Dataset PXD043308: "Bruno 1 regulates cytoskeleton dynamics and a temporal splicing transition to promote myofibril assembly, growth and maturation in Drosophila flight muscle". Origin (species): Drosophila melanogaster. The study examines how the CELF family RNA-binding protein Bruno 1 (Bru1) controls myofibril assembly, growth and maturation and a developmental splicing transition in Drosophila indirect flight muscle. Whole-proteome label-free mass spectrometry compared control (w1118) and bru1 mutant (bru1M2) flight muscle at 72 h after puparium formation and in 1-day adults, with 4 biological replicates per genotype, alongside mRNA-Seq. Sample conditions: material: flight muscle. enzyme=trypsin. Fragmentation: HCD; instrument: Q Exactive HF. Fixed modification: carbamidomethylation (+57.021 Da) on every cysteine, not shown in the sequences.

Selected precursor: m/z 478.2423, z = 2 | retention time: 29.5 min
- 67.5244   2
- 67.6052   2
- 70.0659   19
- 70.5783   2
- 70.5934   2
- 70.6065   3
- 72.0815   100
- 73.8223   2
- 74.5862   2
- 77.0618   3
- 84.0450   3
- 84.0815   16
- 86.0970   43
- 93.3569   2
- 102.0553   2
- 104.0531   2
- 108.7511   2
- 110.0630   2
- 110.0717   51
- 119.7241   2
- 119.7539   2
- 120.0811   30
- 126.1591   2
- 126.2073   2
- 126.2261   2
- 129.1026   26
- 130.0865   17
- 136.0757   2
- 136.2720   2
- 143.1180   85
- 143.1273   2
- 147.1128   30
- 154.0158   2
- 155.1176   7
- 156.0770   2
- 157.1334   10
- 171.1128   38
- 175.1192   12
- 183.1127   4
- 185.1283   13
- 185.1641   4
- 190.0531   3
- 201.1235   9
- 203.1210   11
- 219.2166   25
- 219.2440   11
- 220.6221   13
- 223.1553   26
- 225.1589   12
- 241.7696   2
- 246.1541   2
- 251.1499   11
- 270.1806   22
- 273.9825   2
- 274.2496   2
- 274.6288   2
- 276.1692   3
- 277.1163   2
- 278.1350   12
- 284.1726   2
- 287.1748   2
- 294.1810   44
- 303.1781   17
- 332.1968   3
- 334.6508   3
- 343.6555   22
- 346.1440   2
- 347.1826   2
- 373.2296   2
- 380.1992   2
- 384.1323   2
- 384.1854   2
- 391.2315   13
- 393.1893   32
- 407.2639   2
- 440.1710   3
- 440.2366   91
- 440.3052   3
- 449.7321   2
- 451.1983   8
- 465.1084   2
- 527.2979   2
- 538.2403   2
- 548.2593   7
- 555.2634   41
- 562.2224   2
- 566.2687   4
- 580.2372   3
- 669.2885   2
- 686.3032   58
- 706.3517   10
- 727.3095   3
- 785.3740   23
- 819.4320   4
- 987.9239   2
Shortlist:
* GLVMDHGAR, probability 99%
Calculated monoisotopic mass: 954.4705 Da
Precursor error: -0.5 ppm
Bonds covered: 8 of 8
Organism: Drosophila melanogaster
Neutral mass: 954.470 Da
Residues the ladder does not order: none
Fragment matches: 72.0815 imm. V; 440.2366 y4; 143.1180 a2; 686.3032 y6; 110.0717 imm. H; 86.0970 imm. L/I; 555.2634 y5; 171.1128 b2; 393.1893 y7²⁺; 785.3740 y7; 270.1806 b3; 343.6555 y6²⁺; 303.1781 y3; 220.6221 y4²⁺; 175.1192 y1; 278.1350 y5²⁺; 334.6508 y6-H2O²⁺; 346.1440 int. VMD; 538.2403 y5-NH3; 104.0531 imm. M; 384.1854 y7-H2O²⁺; 246.1541 y2; 449.7321 y8²⁺; 384.1323 int. MDH
Further peaks fit a co-eluting peptide: HINNSPFK, 2+, precursor 478.75. Ions: 147.1128 y1; 251.1499 b2; 294.1810 y2; 391.2315 y3; 566.2687 b5; 706.3517 y6; 819.4320 y7